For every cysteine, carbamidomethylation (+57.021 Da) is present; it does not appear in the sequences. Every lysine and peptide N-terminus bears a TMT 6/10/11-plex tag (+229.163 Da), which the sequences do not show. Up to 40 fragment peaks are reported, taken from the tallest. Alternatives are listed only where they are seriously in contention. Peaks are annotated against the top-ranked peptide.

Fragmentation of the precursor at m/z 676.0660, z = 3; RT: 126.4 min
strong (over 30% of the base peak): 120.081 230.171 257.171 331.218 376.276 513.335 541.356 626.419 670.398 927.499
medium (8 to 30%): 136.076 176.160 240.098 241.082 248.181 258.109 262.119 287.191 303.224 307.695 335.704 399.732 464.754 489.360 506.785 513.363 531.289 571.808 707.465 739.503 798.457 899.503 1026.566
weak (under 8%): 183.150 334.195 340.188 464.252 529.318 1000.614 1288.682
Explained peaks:
m/z 120.081: imm F
m/z 230.171: cleaved tag
m/z 240.098: int. EQ-H2O
m/z 257.171: y2^2
m/z 258.109: int. EQ
m/z 262.119: int. FN
m/z 303.224: a1
m/z 331.218: b1
m/z 340.188: int. PLE
m/z 376.276: y1
m/z 513.335: y2
m/z 513.363: a3
m/z 541.356: b3
m/z 626.419: y3
m/z 670.398: b4
m/z 739.503: y4
m/z 798.457: b5
m/z 899.503: a6
m/z 927.499: b6
m/z 1000.614: y6
m/z 1026.566: b7
Ranked matches:
1. TPLEQEVFNLLHK (confidence 99%)
Mods: only the fixed ones | Formula: C88[13C]8H154N20[15N]2O25 | Cleavages seen: 10 of 12 | Order not fixed by the main ion series: P2-L3, F8-N9

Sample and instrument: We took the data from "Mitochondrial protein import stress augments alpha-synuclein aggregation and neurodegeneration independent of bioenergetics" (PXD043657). Species of origin: Mus musculus. Enzyme used for proteolysis: trypsin. Instrument | Orbitrap Fusion Lumos.